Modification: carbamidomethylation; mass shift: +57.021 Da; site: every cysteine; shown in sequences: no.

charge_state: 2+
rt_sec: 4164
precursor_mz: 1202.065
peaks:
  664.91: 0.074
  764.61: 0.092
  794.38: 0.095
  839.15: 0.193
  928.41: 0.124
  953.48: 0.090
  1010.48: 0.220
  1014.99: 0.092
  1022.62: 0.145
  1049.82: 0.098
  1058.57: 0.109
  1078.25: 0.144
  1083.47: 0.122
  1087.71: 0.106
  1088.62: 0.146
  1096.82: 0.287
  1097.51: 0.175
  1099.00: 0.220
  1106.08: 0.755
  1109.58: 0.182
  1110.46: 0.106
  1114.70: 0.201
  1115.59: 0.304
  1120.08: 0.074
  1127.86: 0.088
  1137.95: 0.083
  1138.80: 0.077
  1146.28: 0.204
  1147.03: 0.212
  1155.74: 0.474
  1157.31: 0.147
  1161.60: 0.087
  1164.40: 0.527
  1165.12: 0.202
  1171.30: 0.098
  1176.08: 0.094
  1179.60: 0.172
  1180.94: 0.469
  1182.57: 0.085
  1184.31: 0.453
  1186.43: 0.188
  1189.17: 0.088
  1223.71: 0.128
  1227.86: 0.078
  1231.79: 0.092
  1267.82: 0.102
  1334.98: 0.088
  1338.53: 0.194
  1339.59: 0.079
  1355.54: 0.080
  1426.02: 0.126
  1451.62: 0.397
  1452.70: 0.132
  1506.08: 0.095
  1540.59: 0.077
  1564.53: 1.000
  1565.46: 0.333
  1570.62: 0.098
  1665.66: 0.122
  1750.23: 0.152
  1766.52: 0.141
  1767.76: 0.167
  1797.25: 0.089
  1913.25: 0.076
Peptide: YREEDTSEVNDIITTFDSIVG
Estimated probability: 99%
Runners-up: none
Chemical formula: C103H159N25O41; Calculated mass: 2402.1125 Da; Backbone bonds with an ion: 11 of 20; From protein: Ankyrin repeat domain-containing protein 55 (ANKRD55, Q3KP44); Position in protein: 370-390; Termini: one end was not made by the enzyme
Fragment assignments:
794.38	b6+
1010.48	b8+
1014.99	b17++
1058.57	b18++
1109.58	b9+
1110.46	b9+ iso1
1164.40	b20++
1180.94	y11+
1338.53	b11+
1339.59	b11+ iso1
1451.62	b12+
1452.70	b12+ iso1
1564.53	b13+
1565.46	b13+ iso1
1665.66	b14+

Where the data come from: organism=Homo sapiens. Protease used: trypsin. The method of fragmentation was CID. The fragment scans are low resolution (about ±0.5 m/z).